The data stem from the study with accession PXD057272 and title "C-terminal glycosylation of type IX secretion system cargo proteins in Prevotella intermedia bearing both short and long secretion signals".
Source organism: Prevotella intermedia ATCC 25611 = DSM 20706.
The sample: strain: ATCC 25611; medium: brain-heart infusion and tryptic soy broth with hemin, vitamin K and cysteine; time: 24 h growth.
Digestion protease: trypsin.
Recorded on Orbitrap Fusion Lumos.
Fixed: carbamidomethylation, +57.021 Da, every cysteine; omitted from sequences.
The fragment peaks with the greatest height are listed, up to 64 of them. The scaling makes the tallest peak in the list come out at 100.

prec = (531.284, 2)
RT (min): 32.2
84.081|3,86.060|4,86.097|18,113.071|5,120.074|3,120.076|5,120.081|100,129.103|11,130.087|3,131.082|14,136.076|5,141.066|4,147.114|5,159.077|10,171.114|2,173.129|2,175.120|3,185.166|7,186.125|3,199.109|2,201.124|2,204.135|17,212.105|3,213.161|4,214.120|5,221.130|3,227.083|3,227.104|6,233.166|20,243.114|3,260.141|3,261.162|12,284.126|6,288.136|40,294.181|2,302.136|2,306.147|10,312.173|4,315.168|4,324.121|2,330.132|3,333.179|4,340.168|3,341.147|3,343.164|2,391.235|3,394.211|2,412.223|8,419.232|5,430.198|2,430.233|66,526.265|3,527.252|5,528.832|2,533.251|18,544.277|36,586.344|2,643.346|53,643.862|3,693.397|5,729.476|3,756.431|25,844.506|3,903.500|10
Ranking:
1) GTFLVNPEGK - 99%
Mods: none
Formula: C48H76N12O15
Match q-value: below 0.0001
From protein: Alkyl hydroperoxide reductase C (ahpC, A0A0H5B3W0)
Position in protein: 122-131
Taxon: Prevotella intermedia
Residues the ladder does not order: G1-T2
Fragment ions: immonium K-NH3 at 84.08, immonium L/I at 86.10, immonium F at 120.08, y1-H2O at 129.10, y1-NH3 at 130.09, a2 at 131.08, b2-H2O at 141.07, y1 at 147.11, b2 at 159.08, internal LV-CO at 185.17, y2-H2O at 186.13, internal PE-CO at 199.11, y2 at 204.14, internal NP at 212.11, internal LV at 213.16, internal VN at 214.12, internal PE at 227.10, internal FL-CO at 233.17, internal FL at 261.16, internal PEG at 284.13, b3-H2O at 288.14, b3 at 306.15, y3-H2O at 315.17, y3 at 333.18, internal NPE at 341.15, a4 at 391.24, y4-H2O at 412.22, b4 at 419.23, y4 at 430.23, y5-H2O at 526.27, y5-NH3 at 527.25, y5 at 544.28, y6 at 643.35, y7 at 756.43, y8 at 903.50